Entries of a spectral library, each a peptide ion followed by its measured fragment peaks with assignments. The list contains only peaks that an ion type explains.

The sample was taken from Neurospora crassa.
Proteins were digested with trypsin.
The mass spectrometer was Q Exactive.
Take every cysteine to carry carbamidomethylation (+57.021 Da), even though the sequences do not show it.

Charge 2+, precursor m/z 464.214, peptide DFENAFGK
102.055,4 imm. E
120.081,64 imm. F
129.102,22 y1-H2O
130.086,9 y1-NH3
147.113,9 y1
158.093,4 NA-CO internal
186.087,3 NA internal
186.123,8 y2-H2O
204.134,26 y2
226.082,6 EN-H2O internal
235.107,100 a2
244.093,8 EN internal
245.091,5 b2-H2O
263.101,7 b2
297.120,8 ENA-H2O internal
315.129,9 ENA internal
333.154,3 NAF internal
351.202,21 y3
422.240,10 y4
536.282,8 y5
647.312,7 y6-H2O
648.303,5 y6-NH3
665.325,13 y6
ID confidence: confident, 99%